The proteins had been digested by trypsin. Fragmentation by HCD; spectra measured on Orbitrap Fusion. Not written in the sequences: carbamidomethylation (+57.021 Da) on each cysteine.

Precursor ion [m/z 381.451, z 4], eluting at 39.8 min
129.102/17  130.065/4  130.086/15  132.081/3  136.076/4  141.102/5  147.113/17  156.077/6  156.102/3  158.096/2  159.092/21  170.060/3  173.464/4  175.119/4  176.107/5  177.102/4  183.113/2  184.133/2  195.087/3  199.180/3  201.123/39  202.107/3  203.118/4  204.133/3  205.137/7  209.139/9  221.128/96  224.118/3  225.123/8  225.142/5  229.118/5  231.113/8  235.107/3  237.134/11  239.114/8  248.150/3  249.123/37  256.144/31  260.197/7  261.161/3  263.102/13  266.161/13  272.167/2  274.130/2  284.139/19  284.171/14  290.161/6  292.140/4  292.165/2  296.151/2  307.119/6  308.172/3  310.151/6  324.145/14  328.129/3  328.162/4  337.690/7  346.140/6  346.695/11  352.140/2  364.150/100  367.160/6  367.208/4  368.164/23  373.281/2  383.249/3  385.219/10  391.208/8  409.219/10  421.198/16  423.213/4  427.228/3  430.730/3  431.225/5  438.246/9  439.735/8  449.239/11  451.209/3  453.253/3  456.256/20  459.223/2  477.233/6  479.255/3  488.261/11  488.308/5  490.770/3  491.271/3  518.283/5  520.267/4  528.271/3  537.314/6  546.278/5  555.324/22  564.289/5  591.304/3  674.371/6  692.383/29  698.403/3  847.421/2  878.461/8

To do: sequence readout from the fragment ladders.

Converting the precursor at m/z 381.451 (4+) to neutral mass gives 1521.775 Da.

For the y series, read from the C-terminus and start from water plus a proton (19.018):
y1 147.113: +128.095 = K
y2 284.171: +137.058 = H
y3 385.219: +101.048 = T
y4 456.256: +71.037 = A
y5 555.324: +99.068 = V
y6 692.383: +137.059 = H
y7 878.461: +186.078 = W
From the final y ion to the whole peptide (MH+): 644.32 = a stretch that the mass alone does not identify

Starting from a proton (1.007), the b series reads from the N-terminus:
b2 249.123: +248.116 = possibly F + T
b3 364.150: +115.027 = D
b4 477.233: +113.083 = L/I

Joining the ladders at b 477.233 and y 878.461: 168.10 = possibly A + P

Putting the steps together: {248.116}DL{168.10}WHVATHK. This is not a full sequence. Mass does not tell L from I, so L stands for either.

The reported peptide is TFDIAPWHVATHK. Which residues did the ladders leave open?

248.116: TF, 248.116 by calculation
168.10: AP, 168.090 by calculation
Total: 1521.773 Da calculated, 1521.775 Da from the precursor.

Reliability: confident
Fragment annotation:
129.102  y1-H2O
130.086  y1-NH3
147.113  y1
159.092  Imm-W
201.123  internal DI-CO
209.139  internal HV-CO
221.128  a2
229.118  internal DI
231.113  b2-H2O
235.107  internal FD-CO
237.134  internal HV
239.114  internal TH
249.123  b2
256.144  internal PW-CO
263.102  internal FD
266.161  y2-H2O
284.139  internal PW
284.171  y2
292.140  internal ATH-H2O
296.151  internal WH-CO
308.172  internal HVA
310.151  internal ATH
324.145  internal WH
337.690  y6-H2O++
346.140  b3-H2O
346.695  y6++
364.150  b3
367.208  y3-H2O
385.219  y3
409.219  internal HVAT
421.198  internal PWH
423.213  internal WHV
430.730  y7-H2O++
431.225  y7-NH3++
438.246  y4-H2O
439.735  y7++
449.239  a4
456.256  y4
459.223  b4-H2O
477.233  b4
479.255  y8-H2O++
488.261  y8++
520.267  internal PWHV
537.314  y5-H2O
555.324  y5
591.304  internal PWHVA
674.371  y6-H2O
692.383  y6
878.461  y7